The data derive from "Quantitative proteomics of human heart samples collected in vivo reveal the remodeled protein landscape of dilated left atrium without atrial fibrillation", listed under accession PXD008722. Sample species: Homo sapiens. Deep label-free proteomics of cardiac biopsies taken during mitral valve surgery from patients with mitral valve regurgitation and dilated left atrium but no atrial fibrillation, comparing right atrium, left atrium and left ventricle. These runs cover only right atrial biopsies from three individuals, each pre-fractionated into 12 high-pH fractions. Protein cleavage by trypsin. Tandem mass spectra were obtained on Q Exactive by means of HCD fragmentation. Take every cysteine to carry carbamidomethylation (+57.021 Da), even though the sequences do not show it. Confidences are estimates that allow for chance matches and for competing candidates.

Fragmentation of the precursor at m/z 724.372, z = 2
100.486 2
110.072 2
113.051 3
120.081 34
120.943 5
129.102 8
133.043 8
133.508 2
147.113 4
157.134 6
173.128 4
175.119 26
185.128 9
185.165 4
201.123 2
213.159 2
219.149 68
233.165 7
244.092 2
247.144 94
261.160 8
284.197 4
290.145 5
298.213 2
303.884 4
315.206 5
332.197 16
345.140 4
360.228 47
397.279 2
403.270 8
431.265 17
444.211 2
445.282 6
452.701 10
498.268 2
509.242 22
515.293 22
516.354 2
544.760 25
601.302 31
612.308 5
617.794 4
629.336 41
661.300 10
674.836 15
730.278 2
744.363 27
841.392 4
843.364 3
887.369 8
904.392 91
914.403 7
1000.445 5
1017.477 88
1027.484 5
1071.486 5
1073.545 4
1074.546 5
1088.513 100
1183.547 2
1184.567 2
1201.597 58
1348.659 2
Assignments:
175.119	y1
290.145	y2
515.293	y4
629.336	y5
744.363	y6
904.392	y7
452.701	y7++
1017.477	y8
509.242	y8++
1088.513	y9
544.760	y9++
1201.597	y10
601.302	y10++
1348.659	y11
674.836	y11++
247.144	b2
360.228	b3
431.265	b4
498.268	y4-NH3
612.308	y5-NH3
887.369	y7-NH3
1000.445	y8-NH3
1071.486	y9-NH3
1184.567	y10-NH3
219.149	a2
403.270	a4
157.134	internal-LA-CO
185.128	internal-LA
233.165	internal-FL-CO
261.160	internal-FL
298.213	internal-LAL
332.197	internal-FLA
445.282	internal-FLAL
120.081	F immonium
133.043	C(cam) immonium
Best candidate: VFLALCDNPKDR, high
Formula: C63H102N18O19S
Monoisotopic mass: 1446.7289 Da
Intensity explained: 89%
Source protein: Protein unc-45 homolog B (UNC45B, Q8IWX7)
Measured neutral mass: 1446.729 Da